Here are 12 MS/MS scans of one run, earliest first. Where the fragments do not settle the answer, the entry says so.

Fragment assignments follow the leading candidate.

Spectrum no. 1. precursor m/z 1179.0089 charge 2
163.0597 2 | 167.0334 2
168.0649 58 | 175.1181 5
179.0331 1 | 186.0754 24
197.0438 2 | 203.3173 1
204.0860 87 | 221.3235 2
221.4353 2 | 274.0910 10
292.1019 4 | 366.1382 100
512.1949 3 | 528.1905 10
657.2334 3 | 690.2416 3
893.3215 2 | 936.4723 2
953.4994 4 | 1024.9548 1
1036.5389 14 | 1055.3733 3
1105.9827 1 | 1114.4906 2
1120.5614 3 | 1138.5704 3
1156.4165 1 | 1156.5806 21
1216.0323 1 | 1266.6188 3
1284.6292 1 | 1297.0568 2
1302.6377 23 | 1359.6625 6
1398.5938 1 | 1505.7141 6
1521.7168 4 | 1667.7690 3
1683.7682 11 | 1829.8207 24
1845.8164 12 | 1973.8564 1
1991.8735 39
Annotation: no assignments
Hits: no reliable match

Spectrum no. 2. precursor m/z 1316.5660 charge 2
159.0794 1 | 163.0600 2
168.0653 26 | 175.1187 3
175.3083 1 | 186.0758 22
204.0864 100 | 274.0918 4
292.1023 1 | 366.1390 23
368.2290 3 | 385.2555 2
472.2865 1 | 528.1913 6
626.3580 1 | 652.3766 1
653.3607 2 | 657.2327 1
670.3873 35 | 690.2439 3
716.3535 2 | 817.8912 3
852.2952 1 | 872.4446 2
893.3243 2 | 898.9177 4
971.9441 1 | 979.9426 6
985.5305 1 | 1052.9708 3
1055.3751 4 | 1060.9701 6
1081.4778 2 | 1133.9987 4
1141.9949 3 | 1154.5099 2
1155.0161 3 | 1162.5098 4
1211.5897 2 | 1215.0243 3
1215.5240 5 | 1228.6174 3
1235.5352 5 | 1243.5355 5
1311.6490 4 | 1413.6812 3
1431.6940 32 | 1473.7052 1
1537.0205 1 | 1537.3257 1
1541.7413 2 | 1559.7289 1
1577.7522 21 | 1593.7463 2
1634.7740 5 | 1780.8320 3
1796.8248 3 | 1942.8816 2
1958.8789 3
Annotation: 175.1187 is y1 +R | 385.2555 is y3 +PL | 472.2865 is y4 +S | 670.3873 is y6 +PT | 872.4446 is y8 +SD | 985.5305 is y9 +I | 368.2290 is y3-NH3 | 652.3766 is y6-H2O | 653.3607 is y6-NH3 | 168.0653 is oxonium HexNAc-2H2O | 186.0758 is oxonium HexNAc-H2O | 204.0864 is oxonium HexNAc | 366.1390 is oxonium HexHexNAc | 528.1913 is oxonium Hex2HexNAc | 716.3535 is Y1²⁺ | 817.8912 is Y2²⁺ | 898.9177 is Y3²⁺ | 979.9426 is Y4²⁺ | 1060.9701 is Y5²⁺ | 1228.6174 is Y0 | 1431.6940 is Y1 | 1577.7522 is Y1+Fuc | 1634.7740 is Y2 | 1780.8320 is Y2+Fuc | 1796.8248 is Y3 | 1958.8789 is Y4
Hits:
* ENISDPTSPLR plus an N-glycan near 1404 Da; its composition is open (prob. 90%)

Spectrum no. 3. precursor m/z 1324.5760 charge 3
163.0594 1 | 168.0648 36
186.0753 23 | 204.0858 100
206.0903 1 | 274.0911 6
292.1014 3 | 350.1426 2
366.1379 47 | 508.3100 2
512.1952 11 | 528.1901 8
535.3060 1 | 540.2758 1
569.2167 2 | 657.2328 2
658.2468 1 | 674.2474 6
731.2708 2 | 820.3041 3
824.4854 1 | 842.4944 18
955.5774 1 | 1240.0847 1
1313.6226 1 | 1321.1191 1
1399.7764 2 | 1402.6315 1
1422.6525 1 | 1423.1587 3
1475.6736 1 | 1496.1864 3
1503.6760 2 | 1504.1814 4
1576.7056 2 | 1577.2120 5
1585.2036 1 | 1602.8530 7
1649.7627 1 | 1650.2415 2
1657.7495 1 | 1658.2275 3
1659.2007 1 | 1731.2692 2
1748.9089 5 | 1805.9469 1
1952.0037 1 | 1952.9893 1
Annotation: 535.3060 is y5 | 842.4944 is y8 +PPI | 955.5774 is y9 +L | 824.4854 is y8-H2O | 540.2758 is b6-H2O | 168.0648 is oxonium HexNAc-2H2O | 186.0753 is oxonium HexNAc-H2O | 204.0858 is oxonium HexNAc | 274.0911 is oxonium NeuAc-H2O | 292.1014 is oxonium NeuAc | 366.1379 is oxonium HexHexNAc | 512.1952 is oxonium HexHexNAcFuc | 528.1901 is oxonium Hex2HexNAc | 657.2328 is oxonium HexHexNAcNeuAc | 1399.7764 is Y0 | 1602.8530 is Y1 | 1748.9089 is Y1+Fuc | 1805.9469 is Y2 | 1952.0037 is Y2+Fuc | 508.3100 is int(PPITV)
Hits:
* ASNATLPPITVTSK carrying about 2571 Da of N-glycan of unsettled composition, taking the precursor as the M+1 isotope peak (prob. 90%)

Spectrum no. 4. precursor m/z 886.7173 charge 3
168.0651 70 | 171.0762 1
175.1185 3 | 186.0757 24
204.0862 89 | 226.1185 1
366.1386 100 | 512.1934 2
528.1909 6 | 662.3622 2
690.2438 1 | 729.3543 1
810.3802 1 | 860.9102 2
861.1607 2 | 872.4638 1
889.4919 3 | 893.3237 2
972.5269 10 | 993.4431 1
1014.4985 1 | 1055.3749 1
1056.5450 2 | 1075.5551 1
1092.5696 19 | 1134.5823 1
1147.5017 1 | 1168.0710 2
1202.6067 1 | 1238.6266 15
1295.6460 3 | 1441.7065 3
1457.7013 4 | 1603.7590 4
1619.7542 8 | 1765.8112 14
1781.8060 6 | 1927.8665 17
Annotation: 175.1185 is y1 +R | 662.3622 is y6 | 168.0651 is oxonium HexNAc-2H2O | 186.0757 is oxonium HexNAc-H2O | 204.0862 is oxonium HexNAc | 366.1386 is oxonium HexHexNAc | 512.1934 is oxonium HexHexNAcFuc | 528.1909 is oxonium Hex2HexNAc | 729.3543 is Y3²⁺ | 810.3802 is Y4²⁺ | 889.4919 is Y0 | 1092.5696 is Y1 | 1238.6266 is Y1+Fuc | 1295.6460 is Y2 | 1441.7065 is Y2+Fuc | 1457.7013 is Y3 | 1619.7542 is Y4 | 1781.8060 is Y5
Hits:
* N[+1768.6395]ISVMLGR (prob. 90%)

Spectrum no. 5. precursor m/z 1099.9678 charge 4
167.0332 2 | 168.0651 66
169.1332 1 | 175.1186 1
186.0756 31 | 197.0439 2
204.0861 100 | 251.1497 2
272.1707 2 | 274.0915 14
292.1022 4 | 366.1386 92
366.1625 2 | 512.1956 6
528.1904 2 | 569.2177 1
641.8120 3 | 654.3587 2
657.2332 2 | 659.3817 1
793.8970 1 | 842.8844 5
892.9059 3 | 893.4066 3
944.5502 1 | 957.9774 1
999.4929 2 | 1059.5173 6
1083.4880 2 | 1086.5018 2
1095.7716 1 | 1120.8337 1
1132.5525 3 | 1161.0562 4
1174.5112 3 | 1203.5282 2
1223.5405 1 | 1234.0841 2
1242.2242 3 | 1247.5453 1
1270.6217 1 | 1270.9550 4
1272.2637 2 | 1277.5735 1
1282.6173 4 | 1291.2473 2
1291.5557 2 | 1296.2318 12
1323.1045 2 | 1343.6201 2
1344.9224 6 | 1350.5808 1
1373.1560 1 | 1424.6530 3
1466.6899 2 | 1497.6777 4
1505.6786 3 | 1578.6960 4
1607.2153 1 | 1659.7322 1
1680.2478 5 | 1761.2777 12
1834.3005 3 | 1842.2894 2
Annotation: 175.1186 is y1 +R | 272.1707 is y2 +P | 659.3817 is y6 | 944.5502 is y9 +TAL | 251.1497 is b2 +IH | 1497.6777 is b14-H2O | 168.0651 is oxonium HexNAc-2H2O | 186.0756 is oxonium HexNAc-H2O | 204.0861 is oxonium HexNAc | 274.0915 is oxonium NeuAc-H2O | 292.1022 is oxonium NeuAc | 366.1386 is oxonium HexHexNAc | 528.1904 is oxonium Hex2HexNAc | 657.2332 is oxonium HexHexNAcNeuAc | 957.9774 is Y0²⁺ | 1059.5173 is Y1²⁺ | 1161.0562 is Y2²⁺ | 1323.1045 is Y4²⁺
Hits:
* IHMDC[+57.0215]SNLTALATSKPR with an N-glycan of about 2482 Da, composition not settled (prob. 90%)

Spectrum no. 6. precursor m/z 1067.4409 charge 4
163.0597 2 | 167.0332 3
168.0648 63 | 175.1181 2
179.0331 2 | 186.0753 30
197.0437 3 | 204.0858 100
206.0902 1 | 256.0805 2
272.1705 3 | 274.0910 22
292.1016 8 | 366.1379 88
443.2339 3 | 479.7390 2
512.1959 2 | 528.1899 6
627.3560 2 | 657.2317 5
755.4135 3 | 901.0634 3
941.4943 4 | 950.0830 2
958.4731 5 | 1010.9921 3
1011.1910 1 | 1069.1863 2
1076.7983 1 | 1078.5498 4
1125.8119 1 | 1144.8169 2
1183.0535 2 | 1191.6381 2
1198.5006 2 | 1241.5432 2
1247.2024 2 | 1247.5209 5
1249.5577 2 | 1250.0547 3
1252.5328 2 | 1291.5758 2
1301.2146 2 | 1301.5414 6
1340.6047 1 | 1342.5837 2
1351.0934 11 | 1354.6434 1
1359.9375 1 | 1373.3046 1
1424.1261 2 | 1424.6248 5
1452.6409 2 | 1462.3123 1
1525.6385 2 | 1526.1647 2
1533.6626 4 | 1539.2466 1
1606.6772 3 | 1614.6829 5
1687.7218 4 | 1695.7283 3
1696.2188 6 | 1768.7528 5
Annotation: 175.1181 is y1 +R | 272.1705 is y2 +P | 443.2339 is y4 +GN | 627.3560 is y6 +AI | 755.4135 is y7 +Q | 941.4943 is y8 +W | 1078.5498 is y9 +H | 1191.6381 is y10 +L | 168.0648 is oxonium HexNAc-2H2O | 186.0753 is oxonium HexNAc-H2O | 204.0858 is oxonium HexNAc | 366.1379 is oxonium HexHexNAc | 512.1959 is oxonium HexHexNAcFuc | 528.1899 is oxonium Hex2HexNAc | 901.0634 is Y1³⁺ | 1076.7983 is Y4³⁺ | 1249.5577 is Y0²⁺ | 1351.0934 is Y1²⁺ | 1424.1261 is Y1+Fuc²⁺ | 1452.6409 is Y2²⁺ | 1533.6626 is Y3²⁺ | 1614.6829 is Y4²⁺ | 1250.0547 is Y0²⁺ M+1 | 1424.6248 is Y1+Fuc²⁺ M+1
Hits:
* C[+57.0215]SGDGLDSDGNQTLHWQAIGNPR plus an N-glycan near 1769 Da; its composition is open (prob. 90%)

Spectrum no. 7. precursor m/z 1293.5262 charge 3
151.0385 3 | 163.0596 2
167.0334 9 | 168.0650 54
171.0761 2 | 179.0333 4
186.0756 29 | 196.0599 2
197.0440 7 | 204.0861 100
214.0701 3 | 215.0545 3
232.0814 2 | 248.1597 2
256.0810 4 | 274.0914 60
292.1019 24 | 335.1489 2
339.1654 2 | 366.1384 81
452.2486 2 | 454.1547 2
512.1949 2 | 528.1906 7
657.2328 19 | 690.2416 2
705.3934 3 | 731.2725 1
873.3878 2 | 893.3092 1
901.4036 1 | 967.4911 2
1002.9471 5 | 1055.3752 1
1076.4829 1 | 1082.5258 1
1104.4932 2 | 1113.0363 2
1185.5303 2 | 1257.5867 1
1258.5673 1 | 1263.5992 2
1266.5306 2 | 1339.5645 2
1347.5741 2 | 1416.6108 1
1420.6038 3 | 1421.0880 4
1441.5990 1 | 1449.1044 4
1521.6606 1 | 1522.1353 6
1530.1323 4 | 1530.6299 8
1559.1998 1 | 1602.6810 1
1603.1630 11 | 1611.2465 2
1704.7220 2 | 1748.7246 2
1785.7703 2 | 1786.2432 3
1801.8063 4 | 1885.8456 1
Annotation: 248.1597 is y2 +TK | 705.3934 is y6 | 967.4911 is y8 +FD | 1082.5258 is y9 +D | 1416.6108 is y12 +C[+57.0215]SS | 168.0650 is oxonium HexNAc-2H2O | 186.0756 is oxonium HexNAc-H2O | 204.0861 is oxonium HexNAc | 366.1384 is oxonium HexHexNAc | 512.1949 is oxonium HexHexNAcFuc | 528.1906 is oxonium Hex2HexNAc | 901.4036 is Y0²⁺ | 1002.9471 is Y1²⁺ | 1104.4932 is Y2²⁺ | 1185.5303 is Y3²⁺ | 1266.5306 is Y4²⁺ | 1347.5741 is Y5²⁺ | 1801.8063 is Y0
Hits:
* TAVNC[+57.0215]SSDFDAC[+57.0215]LITK carrying about 2077 Da of N-glycan of unsettled composition (prob. 90%)

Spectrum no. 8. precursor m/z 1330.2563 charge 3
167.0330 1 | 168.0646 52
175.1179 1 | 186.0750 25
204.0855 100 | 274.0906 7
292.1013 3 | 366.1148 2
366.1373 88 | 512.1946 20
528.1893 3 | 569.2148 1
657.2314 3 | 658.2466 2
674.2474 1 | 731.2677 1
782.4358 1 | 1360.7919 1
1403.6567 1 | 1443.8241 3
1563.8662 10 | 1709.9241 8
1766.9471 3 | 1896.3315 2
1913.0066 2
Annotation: no assignments
Hits: no confident match

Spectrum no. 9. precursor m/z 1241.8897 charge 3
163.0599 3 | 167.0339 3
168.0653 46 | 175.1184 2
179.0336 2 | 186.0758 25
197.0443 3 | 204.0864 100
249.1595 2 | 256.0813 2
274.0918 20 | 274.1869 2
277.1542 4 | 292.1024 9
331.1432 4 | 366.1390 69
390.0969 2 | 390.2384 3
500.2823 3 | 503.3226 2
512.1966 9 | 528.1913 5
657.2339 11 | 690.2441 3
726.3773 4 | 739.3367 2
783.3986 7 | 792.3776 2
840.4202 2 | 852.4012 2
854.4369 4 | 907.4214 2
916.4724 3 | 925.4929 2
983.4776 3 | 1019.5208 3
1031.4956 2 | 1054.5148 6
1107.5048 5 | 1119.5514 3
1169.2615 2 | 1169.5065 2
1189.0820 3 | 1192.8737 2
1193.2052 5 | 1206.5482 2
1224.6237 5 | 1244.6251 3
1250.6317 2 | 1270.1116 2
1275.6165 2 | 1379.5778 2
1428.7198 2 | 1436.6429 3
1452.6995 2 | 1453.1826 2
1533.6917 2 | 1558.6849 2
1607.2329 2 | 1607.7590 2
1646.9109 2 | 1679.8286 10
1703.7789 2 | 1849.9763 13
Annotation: 916.4724 is y9 | 1031.4956 is y10 +D | 277.1542 is b2 +YI | 390.2384 is b3 +I | 503.3226 is b4 +I | 249.1595 is a2 | 168.0653 is oxonium HexNAc-2H2O | 186.0758 is oxonium HexNAc-H2O | 204.0864 is oxonium HexNAc | 366.1390 is oxonium HexHexNAc | 512.1966 is oxonium HexHexNAcFuc | 528.1913 is oxonium Hex2HexNAc | 925.4929 is Y1²⁺ | 1189.0820 is Y4²⁺ | 1270.1116 is Y5²⁺ | 1646.9109 is Y0 | 1849.9763 is Y1
Hits:
* YIIILDPAISGNETK with an N-glycan of about 2077 Da, composition not settled (prob. 90%)

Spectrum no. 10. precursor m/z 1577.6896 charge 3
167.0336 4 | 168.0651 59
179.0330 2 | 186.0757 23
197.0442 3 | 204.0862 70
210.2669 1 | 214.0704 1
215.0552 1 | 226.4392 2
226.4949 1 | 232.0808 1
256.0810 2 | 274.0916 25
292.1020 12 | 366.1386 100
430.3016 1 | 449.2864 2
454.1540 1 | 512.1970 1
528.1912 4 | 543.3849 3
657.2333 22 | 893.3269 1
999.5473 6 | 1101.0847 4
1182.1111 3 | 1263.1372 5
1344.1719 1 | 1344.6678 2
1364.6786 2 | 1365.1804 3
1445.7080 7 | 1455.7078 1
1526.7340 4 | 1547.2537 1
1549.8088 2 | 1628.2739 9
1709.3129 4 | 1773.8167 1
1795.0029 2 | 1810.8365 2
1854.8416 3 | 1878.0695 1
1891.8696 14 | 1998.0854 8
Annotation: 430.3016 is y4 | 543.3849 is y5 +I | 449.2864 is b4 | 168.0651 is oxonium HexNAc-2H2O | 186.0757 is oxonium HexNAc-H2O | 204.0862 is oxonium HexNAc | 274.0916 is oxonium NeuAc-H2O | 292.1020 is oxonium NeuAc | 366.1386 is oxonium HexHexNAc | 512.1970 is oxonium HexHexNAcFuc | 528.1912 is oxonium Hex2HexNAc | 657.2333 is oxonium HexHexNAcNeuAc | 999.5473 is Y1²⁺ | 1101.0847 is Y2²⁺ | 1182.1111 is Y3²⁺ | 1263.1372 is Y4²⁺ | 1344.1719 is Y5²⁺ | 1795.0029 is Y0 | 1998.0854 is Y1 | 1344.6678 is Y5²⁺ M+1
Hits:
* VVLHPNYSQVDIGLIK with an N-glycan of about 2936 Da, composition not settled (prob. 90%)

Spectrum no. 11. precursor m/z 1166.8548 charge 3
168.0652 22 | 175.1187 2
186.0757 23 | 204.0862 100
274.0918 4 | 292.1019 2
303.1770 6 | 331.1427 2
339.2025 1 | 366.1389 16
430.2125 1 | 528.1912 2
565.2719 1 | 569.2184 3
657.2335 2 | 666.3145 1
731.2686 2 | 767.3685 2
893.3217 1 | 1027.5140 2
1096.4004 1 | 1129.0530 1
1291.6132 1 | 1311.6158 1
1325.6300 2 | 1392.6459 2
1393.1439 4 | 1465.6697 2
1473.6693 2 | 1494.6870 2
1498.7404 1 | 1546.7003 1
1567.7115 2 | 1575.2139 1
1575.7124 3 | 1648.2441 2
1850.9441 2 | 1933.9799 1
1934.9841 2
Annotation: 175.1187 is y1 +R | 303.1770 is y3 +GA | 565.2719 is y5 +FD | 666.3145 is y6 +T | 767.3685 is y7 +T | 331.1427 is b3 +GLC[+57.0215] | 430.2125 is b4 +V | 168.0652 is oxonium HexNAc-2H2O | 186.0757 is oxonium HexNAc-H2O | 204.0862 is oxonium HexNAc | 366.1389 is oxonium HexHexNAc | 528.1912 is oxonium Hex2HexNAc | 1027.5140 is Y1²⁺ | 1129.0530 is Y2²⁺ | 1850.9441 is Y0
Hits:
* GLC[+57.0215]VLSVGANLTTFDGAR carrying about 1648 Da of N-glycan of unsettled composition (prob. 90%)

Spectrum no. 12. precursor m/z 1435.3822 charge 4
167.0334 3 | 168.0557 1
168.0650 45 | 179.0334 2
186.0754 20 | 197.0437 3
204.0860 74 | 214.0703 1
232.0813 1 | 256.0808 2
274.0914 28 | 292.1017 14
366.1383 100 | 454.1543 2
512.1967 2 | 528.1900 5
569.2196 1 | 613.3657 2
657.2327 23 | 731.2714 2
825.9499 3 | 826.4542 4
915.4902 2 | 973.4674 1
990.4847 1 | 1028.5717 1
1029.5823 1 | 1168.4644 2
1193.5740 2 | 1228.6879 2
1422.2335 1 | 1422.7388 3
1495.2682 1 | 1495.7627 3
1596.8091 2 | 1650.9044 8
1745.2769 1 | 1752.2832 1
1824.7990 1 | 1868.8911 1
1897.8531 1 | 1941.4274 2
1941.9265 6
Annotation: 613.3657 is y5 | 915.4902 is y8 +TNS | 1028.5717 is y9 +L | 1228.6879 is y11 +TV | 1650.9044 is y15 | 825.9499 is y15²⁺ | 990.4847 is b9 | 973.4674 is b9-NH3 | 168.0650 is oxonium HexNAc-2H2O | 186.0754 is oxonium HexNAc-H2O | 204.0860 is oxonium HexNAc | 274.0914 is oxonium NeuAc-H2O | 292.1017 is oxonium NeuAc | 366.1383 is oxonium HexHexNAc | 512.1967 is oxonium HexHexNAcFuc | 528.1900 is oxonium Hex2HexNAc | 657.2327 is oxonium HexHexNAcNeuAc | 1422.2335 is Y1²⁺ | 1495.2682 is Y1+Fuc²⁺ | 1596.8091 is Y2+Fuc²⁺ | 826.4542 is y15²⁺ M+1 | 1029.5823 is y9 M+1 | 1422.7388 is Y1²⁺ M+1 | 1495.7627 is Y1+Fuc²⁺ M+1
Hits:
* SNYTPITNVPPEVTVLTNSPVELR carrying about 3098 Da of N-glycan of unsettled composition (prob. 90%)

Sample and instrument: Proteins digested either in solution (ISD) or by protein aggregation capture (PAC); optional plasma pretreatments coded SMSC and RPR; LC-MS/MS proteomics. The digestion used trypsin. Fragmentation = HCD.